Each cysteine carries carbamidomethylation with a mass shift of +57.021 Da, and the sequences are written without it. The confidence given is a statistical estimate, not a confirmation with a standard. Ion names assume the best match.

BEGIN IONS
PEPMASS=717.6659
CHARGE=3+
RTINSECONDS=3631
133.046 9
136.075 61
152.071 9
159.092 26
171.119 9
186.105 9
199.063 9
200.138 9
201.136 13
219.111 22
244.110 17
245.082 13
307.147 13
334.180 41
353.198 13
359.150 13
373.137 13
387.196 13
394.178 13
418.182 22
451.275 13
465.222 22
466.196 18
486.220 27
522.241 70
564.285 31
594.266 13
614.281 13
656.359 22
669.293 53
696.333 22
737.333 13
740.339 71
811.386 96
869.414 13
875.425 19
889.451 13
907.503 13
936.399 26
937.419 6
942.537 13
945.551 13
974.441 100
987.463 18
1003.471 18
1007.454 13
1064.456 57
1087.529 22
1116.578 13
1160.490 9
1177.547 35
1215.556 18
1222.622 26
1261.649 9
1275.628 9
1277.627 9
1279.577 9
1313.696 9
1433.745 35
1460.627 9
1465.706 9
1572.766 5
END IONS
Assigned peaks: 136.08 -> imm. Y; 219.11 -> internal AF; 307.15 -> y2; 334.18 -> b3; 373.14 -> internal QDE; 394.18 -> internal YMV; 418.18 -> y3-NH3; 465.22 -> b4; 486.22 -> internal DEQL; 522.24 -> y4; 564.29 -> b5; 669.29 -> y5; 740.34 -> y6; 811.39 -> y7; 936.40 -> b8; 974.44 -> y8; 1064.46 -> b9; 1087.53 -> y9; 1177.55 -> b10
Match: GLYMVQDEQLYAAFSQCK (99%)
Modifications: only the fixed ones
Error: -2.5 ppm
Share of listed intensity explained: 58%
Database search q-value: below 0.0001

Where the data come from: Proteins were proteolysed with trypsin.